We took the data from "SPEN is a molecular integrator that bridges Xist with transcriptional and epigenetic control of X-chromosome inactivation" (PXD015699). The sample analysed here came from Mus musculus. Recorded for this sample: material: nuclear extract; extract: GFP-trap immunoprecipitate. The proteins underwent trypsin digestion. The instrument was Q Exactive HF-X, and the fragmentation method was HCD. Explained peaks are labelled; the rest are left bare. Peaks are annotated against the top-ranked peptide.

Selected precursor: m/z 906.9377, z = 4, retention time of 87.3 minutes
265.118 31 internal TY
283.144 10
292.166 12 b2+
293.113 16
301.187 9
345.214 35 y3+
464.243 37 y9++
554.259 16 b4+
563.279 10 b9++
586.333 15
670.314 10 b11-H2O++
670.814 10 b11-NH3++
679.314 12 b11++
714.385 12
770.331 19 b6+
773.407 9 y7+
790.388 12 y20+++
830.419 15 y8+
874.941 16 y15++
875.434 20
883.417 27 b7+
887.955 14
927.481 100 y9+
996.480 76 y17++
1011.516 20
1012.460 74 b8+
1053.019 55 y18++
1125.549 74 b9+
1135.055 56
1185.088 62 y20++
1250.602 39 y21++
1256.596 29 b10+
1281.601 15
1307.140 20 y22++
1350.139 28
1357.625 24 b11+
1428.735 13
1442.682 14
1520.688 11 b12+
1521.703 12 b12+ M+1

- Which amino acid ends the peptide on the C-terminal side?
  K (lysine).

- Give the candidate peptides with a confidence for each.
  KYFDSELELMTYINENWDRLHPGELADTPK
Match probability: 99%